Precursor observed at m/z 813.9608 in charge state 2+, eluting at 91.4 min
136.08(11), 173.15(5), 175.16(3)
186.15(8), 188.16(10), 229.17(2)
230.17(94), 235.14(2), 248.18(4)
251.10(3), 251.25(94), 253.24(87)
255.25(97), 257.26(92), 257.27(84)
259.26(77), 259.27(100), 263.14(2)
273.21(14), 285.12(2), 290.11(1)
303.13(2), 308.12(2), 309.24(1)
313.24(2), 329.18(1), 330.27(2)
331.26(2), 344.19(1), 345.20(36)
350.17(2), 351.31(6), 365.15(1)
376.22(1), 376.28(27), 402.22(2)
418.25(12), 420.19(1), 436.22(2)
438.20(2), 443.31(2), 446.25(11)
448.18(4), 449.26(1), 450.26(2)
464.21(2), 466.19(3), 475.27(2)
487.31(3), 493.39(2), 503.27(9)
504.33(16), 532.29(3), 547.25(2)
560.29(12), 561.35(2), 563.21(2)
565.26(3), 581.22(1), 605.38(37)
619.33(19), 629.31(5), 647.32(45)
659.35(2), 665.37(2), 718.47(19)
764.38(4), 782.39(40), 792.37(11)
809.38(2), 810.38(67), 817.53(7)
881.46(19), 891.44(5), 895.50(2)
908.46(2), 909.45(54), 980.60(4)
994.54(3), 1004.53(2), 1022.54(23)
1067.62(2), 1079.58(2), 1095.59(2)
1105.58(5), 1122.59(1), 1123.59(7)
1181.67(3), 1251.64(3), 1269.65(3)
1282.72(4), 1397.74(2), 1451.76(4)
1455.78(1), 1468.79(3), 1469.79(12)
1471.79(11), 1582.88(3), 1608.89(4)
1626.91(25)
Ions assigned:
376.28,y1 +K[+229.1629]
504.33,y2 +Q
605.38,y3 +T
718.47,y4 +I
817.53,y5 +V
980.60,y6 +Y
1067.62,y7 +S
1181.67,y9 +GG
1282.72,y10 +T
345.20,b1 +[+229.1629]-D
446.25,b2 +T
503.27,b3 +G
560.29,b4 +G
647.32,b5 +S
810.38,b6 +Y
909.45,b7 +V
1022.54,b8 +I
1123.59,b9 +T
1251.64,b10 +Q
487.31,y2-NH3
629.31,b5-H2O
792.37,b6-H2O
891.44,b7-H2O
1004.53,b8-H2O
1105.58,b9-H2O
418.25,a2
475.27,a3
532.29,a4
619.33,a5
782.39,a6
881.46,a7
994.54,a8
1095.59,a9
1626.91,precursor
290.11,int GSY-H2O
303.13,int TGGS
308.12,int GSY
350.17,int SYV
365.15,int GGSY
376.22,int YVI
136.08,imm Y
230.17,intact tag
Ranking:
- [+229.1629]-DTGGSYVITQK[+229.1629] (confidence 99%)
Elemental formula: C66[13C]8H121N15[15N]2O23; Intensity explained: 45%; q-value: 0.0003; Species: Mytilus galloprovincialis; Neutral mass: 1625.907 Da

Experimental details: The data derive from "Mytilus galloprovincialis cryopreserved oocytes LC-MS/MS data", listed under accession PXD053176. The sample was prepared from Mytilus galloprovincialis. Sample details: material: oocytes; multiplexed conditions: seawater control, DMSO 1.5 M, ethylene glycol 1.5 M, each cryoprotectant with flash freezing or monitored slow freezing; fraction: 4. Proteins were subjected to digestion with trypsin. Instrument: LTQ Orbitrap Elite.